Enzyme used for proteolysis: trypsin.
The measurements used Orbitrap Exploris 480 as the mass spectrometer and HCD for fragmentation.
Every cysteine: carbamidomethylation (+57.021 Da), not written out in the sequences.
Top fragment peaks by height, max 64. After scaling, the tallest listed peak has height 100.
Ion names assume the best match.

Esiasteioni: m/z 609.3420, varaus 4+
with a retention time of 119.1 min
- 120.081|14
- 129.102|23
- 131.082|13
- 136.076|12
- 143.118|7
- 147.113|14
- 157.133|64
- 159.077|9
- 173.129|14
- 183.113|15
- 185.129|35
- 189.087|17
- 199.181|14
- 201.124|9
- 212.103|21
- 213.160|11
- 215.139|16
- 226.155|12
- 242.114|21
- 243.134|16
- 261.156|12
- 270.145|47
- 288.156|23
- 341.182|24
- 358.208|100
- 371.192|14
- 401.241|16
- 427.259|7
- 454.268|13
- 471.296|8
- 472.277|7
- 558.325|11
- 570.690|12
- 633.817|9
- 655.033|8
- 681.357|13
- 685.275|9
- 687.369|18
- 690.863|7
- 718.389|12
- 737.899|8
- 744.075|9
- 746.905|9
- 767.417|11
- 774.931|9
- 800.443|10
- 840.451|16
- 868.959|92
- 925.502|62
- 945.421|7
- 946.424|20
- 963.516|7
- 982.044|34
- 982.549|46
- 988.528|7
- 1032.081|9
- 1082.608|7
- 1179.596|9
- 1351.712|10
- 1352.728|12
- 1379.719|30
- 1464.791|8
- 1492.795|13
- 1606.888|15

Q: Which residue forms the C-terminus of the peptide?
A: The residue is lysine (K).

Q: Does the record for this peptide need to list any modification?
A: No, none.

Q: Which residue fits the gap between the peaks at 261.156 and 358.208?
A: A residue mass of 97.053, that of proline (P), matches the observed gap of 97.052.

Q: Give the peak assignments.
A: 147.11 (y_1 +K); 261.16 (y_2 +N); 131.08 (y_2^2); 358.21 (y_3 +P); 471.30 (y_4 +L); 558.33 (y_5 +S); 687.37 (y_6 +E); 963.52 (y_8 +YL); 840.45 (y_13^2); 868.96 (y_14^2 +G); 925.50 (y_15^2 +I); 982.04 (y_16^2 +L); 655.03 (y_16^3); 185.13 (b_2 +IA); 472.28 (b_5 +STV); 129.10 (y_1-H2O); 341.18 (y_3-NH3); 1352.73 (y_11-NH3); 454.27 (b_5-H2O); 157.13 (a_2); 159.08 (internal-AS); 173.13 (internal-TV-CO); 183.11 (internal-TV-H2O); 189.09 (internal-ST); 201.12 (internal-TV); 212.10 (internal-PN); 213.16 (internal-VL); 215.14 (internal-LE-CO); 243.13 (internal-LE); 270.15 (internal-STV-H2O); 288.16 (internal-STV); 401.24 (internal-STVL); 120.08 (immonium F); 136.08 (immonium Y); 982.55 (y_16^2 isotope)

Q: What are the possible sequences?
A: IASTVLIGFYLRHYLESLPNK
Assignment confidence: near certain, 99%

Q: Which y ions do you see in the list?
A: y1, y2, y3, y4, y5, y6, y8, y13, y14, y15 and y16.

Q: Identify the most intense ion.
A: The peak at m/z 358.208 is the ion y_3, which here means the last 3 residues (PNK), charge 1+.

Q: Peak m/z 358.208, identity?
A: mz=358.208; ion=y_3; description=the last 3 residues (PNK), charge 1+